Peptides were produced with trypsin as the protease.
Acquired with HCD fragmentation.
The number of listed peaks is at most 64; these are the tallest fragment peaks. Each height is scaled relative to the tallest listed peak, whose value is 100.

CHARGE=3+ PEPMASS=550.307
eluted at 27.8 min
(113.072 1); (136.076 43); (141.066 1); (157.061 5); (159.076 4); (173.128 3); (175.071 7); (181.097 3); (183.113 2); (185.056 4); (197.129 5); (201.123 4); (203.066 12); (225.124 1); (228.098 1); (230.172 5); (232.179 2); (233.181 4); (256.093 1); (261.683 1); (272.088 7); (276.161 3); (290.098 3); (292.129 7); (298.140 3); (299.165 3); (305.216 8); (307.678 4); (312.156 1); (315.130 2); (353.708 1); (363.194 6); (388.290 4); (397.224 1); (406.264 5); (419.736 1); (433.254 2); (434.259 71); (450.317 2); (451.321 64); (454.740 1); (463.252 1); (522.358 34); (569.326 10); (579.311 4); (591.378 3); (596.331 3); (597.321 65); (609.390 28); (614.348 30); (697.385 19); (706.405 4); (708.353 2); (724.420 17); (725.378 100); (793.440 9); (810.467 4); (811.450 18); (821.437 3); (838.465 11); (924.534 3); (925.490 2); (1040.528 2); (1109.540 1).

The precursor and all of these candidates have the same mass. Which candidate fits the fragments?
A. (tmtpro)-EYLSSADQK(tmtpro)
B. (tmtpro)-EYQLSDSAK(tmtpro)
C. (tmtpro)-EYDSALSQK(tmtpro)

B; (tmtpro)-EYQLSDSAK(tmtpro). How many b and y ions does each candidate match? 3 for A, 13 for B and 3 for C.

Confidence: 0.99
Assignments: 136.076 Y immonium; 141.066 SA-H2O internal; 159.076 SA internal; 173.128 LS-CO internal; 175.071 SD-CO internal; 183.113 LS-H2O internal; 185.056 SD-H2O internal; 201.123 LS internal; 203.066 SD internal; 261.683 y2(2+); 272.088 SDS-H2O internal; 290.098 SDS internal; 292.129 YQ internal; 305.216 tag ion; 353.708 y4-H2O(2+); 397.224 y5-H2O(2+); 406.264 a1; 434.259 b1; 451.321 y1; 522.358 y2; 569.326 a2; 579.311 b2-H2O; 591.378 y3-H2O; 597.321 b2; 609.390 y3; 697.385 a3; 706.405 y4-H2O; 708.353 b3-NH3; 724.420 y4; 725.378 b3; 793.440 y5-H2O; 810.467 a4; 811.450 y5; 821.437 b4-NH3; 838.465 b4; 924.534 y6; 925.490 b5; 1040.528 b6; 1109.540 b7-H2O